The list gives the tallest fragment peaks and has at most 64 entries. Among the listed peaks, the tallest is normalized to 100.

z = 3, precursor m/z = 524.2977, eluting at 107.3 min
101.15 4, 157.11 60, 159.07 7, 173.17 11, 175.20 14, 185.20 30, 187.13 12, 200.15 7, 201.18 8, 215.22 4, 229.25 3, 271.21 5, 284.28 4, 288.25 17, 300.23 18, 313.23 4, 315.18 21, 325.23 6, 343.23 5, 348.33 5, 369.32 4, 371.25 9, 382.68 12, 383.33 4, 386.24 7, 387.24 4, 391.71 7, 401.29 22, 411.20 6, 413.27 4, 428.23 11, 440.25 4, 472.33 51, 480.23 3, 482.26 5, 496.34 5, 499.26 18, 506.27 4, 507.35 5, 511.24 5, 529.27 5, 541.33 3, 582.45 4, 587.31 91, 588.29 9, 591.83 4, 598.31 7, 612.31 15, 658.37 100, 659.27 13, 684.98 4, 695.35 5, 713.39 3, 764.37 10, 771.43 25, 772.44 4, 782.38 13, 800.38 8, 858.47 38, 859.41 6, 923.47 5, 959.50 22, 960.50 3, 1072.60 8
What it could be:
- ALDAQLTSLADALLR (very high)
Formula: C68H119N19O23 | Monoisotopic mass: 1569.8726 Da | Intensity explained: 78% | Backbone bonds with an ion: 13 of 14 | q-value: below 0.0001 | Protein: Uncharacterized protein (SPN3US_0107, G5DEK0) | Species: Salmonella phage | Precursor neutral mass: 1569.871 Da
Ion assignments: 175.20 = y1, 288.25 = y2, 401.29 = y3, 201.18 = y3^2+, 472.33 = y4, 587.31 = y5, 658.37 = y6, 771.43 = y7, 386.24 = y7^2+, 858.47 = y8, 959.50 = y9, 480.23 = y9^2+, 1072.60 = y10, 185.20 = b2, 300.23 = b3, 371.25 = b4, 499.26 = b5, 612.31 = b6, 713.39 = b7, 800.38 = b8, 271.21 = y2-NH3, 383.33 = y3-H2O, 482.26 = b5-NH3, 695.35 = b7-H2O, 348.33 = b7-H2O^2+, 782.38 = b8-H2O, 391.71 = b8-H2O^2+, 541.33 = b11-H2O^2+, 343.23 = a4, 157.11 = a2 or y1-H2O, 588.29 = y5 iso1, 659.27 = y6 iso1, 772.44 = y7 iso1, 859.41 = y8 iso1, 960.50 = y9 iso1

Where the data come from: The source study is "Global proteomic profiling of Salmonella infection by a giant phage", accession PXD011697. Source organism: Salmonella phage SPN3US. Conditions of this sample: material: cells; medium: M9CA medium with glucose. For digestion, trypsin was used. What were the spectra measured on? Orbitrap Fusion Lumos. Fragments were measured at unit resolution, so match them within 0.5 m/z.